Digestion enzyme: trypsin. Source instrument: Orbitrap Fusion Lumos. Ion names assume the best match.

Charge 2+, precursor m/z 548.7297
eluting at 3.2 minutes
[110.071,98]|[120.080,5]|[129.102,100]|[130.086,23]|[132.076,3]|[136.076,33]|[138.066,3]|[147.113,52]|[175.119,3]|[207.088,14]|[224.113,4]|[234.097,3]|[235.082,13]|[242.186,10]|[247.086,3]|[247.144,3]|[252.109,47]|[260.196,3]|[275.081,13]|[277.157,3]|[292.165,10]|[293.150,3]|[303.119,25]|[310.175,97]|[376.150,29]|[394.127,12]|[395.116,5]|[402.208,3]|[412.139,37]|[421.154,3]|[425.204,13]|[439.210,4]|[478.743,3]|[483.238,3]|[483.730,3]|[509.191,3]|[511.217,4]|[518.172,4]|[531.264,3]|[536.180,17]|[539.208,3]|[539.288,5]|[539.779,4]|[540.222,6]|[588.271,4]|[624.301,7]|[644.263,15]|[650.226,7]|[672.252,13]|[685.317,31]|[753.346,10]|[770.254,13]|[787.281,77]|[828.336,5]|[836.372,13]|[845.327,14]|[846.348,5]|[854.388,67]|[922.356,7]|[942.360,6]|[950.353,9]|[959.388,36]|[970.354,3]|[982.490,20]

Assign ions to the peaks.
110.071 (H immonium) | 129.102 (y1-H2O) | 130.086 (y1-NH3) | 136.076 (Y immonium) | 147.113 (y1) | 224.113 (a2) | 234.097 (b2-H2O) | 235.082 (b2-NH3) | 247.086 (internal NC[+57.0215]-CO) | 252.109 (b2) | 275.081 (internal NC[+57.0215]) | 292.165 (y2-H2O) | 293.150 (y2-NH3) | 310.175 (y2) | 376.150 (internal PYD) | 394.127 (b3-H2O) | 395.116 (b3-NH3) | 412.139 (b3) | 421.154 (internal C[+57.0215]PY) | 425.204 (y3) | 509.191 (b4) | 536.180 (internal C[+57.0215]PYD) | 588.271 (y4) | 644.263 (a5) | 672.252 (b5) | 685.317 (y5) | 770.254 (b6-NH3) | 787.281 (b6) | 942.360 (y7-NH3) | 959.388 (y7)

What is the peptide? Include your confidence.
HNC[+57.0215]PYDYK
P(correct): 99%
Close rivals: none

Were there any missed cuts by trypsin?
None present.

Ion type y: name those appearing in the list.
y1, y2, y3, y4, y5 and y7.

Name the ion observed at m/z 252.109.
The peak at m/z 252.109 is the ion b2, which here means the first 2 residues (HN), charge 1+.

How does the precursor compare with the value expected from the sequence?
Theoretical m/z 548.7295; mass error +0.4 ppm.